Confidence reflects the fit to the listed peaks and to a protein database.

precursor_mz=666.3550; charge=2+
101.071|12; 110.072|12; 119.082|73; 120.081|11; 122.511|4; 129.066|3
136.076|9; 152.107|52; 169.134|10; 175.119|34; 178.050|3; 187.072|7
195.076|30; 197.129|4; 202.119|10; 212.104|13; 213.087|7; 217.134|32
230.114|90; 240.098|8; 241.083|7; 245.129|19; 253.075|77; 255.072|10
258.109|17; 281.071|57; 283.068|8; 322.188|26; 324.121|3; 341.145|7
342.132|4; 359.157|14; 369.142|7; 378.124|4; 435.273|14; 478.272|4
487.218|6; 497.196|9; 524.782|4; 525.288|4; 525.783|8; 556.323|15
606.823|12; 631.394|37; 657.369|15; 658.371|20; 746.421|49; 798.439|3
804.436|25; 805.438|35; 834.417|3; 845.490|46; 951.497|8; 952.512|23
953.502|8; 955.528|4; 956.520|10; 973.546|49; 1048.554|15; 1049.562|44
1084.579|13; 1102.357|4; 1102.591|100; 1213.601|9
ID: TQEQVDK(cr)IFR
Confidence: fairly high
PTMs: crotonylation on K7
Error: +5.5 ppm
From protein: Bifunctional aldehyde-alcohol dehydrogenase AdhE (adhE, P0A9Q8)
Position in protein: 27-36
Precursor neutral mass: 1330.695 Da
Cleavage: one end was not made by the enzyme
Ion assignments: imm Q at 101.071, imm F at 120.081, y1+ at 175.119, a2+ at 202.119, b2-H2O+ at 212.104, b2-NH3+ at 213.087, b2+ at 230.114, internal-QE-H2O at 240.098, internal-QE at 258.109, y2+ at 322.188, b3-H2O+ at 341.145, b3-NH3+ at 342.132, b3+ at 359.157, y3+ at 435.273, y7-H2O++ at 478.272, b4+ at 487.218, y9-H2O++ at 606.823, y4+ at 631.394, y5+ at 746.421, y6+ at 845.490, y7-NH3+ at 956.520, y7+ at 973.546, y8-H2O+ at 1084.579, y8+ at 1102.591

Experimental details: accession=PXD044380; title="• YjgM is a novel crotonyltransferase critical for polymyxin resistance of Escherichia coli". Sampled organism(s): Escherichia coli. The sample: material: whole-cell protein; genotype: wild type; extract: crotonyl-lysine peptide enrichment. The proteins were cleaved with trypsin. Spectra from Q Exactive, fragmentation method HCD.